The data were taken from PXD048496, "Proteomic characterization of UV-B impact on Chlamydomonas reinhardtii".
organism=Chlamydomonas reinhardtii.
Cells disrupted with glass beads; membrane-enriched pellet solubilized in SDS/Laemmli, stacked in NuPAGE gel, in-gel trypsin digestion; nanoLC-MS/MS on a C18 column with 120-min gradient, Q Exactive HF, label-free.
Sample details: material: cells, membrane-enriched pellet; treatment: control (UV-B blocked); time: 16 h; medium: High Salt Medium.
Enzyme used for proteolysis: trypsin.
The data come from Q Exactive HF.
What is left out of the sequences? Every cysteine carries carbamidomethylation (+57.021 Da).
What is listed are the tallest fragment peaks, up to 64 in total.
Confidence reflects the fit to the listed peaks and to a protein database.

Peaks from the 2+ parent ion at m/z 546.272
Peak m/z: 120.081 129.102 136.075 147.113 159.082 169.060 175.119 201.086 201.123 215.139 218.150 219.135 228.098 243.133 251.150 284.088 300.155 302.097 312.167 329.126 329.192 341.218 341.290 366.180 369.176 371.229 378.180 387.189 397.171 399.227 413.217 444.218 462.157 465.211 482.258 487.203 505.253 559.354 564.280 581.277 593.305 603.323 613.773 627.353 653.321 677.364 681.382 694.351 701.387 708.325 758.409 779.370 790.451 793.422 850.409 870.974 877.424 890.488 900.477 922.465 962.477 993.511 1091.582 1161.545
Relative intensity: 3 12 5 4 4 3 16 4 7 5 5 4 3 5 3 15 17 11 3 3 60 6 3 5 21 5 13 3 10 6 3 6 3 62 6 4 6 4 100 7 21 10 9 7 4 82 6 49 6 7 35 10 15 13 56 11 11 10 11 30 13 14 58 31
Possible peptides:
* EGDLLVSCAK | confident
Modified residues: only the fixed ones | Theoretical neutral mass: 1090.5329 Da | Explained intensity: 35% | Bonds covered: 7 of 9 | Protein: Eukaryotic translation initiation factor 3 subunit I (CHLRE_03g194400v5, A8IWL4) | Neutral mass: 1090.529 Da | Order not fixed by the main ion series: E1-D3
Ions assigned: 147.113 y1+, 218.150 y2+, 378.180 y3+, 465.211 y4+, 564.280 y5+, 677.364 y6+, 790.451 y7+, 302.097 b3+, 129.102 y1-H2O+, 201.123 y2-NH3+, 169.060 b2-H2O+, 284.088 b3-H2O+, 397.171 b4-H2O+